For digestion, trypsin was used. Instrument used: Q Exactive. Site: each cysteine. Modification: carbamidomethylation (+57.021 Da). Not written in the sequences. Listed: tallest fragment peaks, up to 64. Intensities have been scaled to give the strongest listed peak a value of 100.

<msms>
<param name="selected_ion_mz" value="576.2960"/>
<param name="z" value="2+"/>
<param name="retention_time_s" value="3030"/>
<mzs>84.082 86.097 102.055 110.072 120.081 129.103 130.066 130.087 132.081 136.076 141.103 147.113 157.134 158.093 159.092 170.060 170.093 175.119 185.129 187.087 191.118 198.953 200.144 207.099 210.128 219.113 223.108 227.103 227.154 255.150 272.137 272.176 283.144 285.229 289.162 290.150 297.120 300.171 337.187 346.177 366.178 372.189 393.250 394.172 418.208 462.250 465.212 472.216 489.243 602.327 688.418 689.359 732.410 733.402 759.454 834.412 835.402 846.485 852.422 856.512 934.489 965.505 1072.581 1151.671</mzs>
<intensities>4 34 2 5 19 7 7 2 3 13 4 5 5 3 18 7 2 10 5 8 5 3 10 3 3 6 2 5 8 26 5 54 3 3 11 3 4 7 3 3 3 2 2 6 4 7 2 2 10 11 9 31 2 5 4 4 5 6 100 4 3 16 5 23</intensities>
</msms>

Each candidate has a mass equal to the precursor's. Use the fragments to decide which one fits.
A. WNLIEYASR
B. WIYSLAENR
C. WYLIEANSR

B, i.e. WIYSLAENR.

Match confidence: 0.99
Assigned peaks: 86.10 (imm L/I) | 102.06 (imm E) | 136.08 (imm Y) | 157.13 (internal LA-CO) | 158.09 (y1-NH3) | 159.09 (imm W) | 175.12 (y1) | 185.13 (internal LA) | 272.14 (y2-NH3) | 272.18 (a2) | 289.16 (y2) | 300.17 (b2) | 418.21 (y3) | 472.22 (y4-NH3) | 489.24 (y4) | 602.33 (y5) | 689.36 (y6) | 834.41 (y7-H2O) | 835.40 (y7-NH3) | 852.42 (y7) | 965.51 (y8)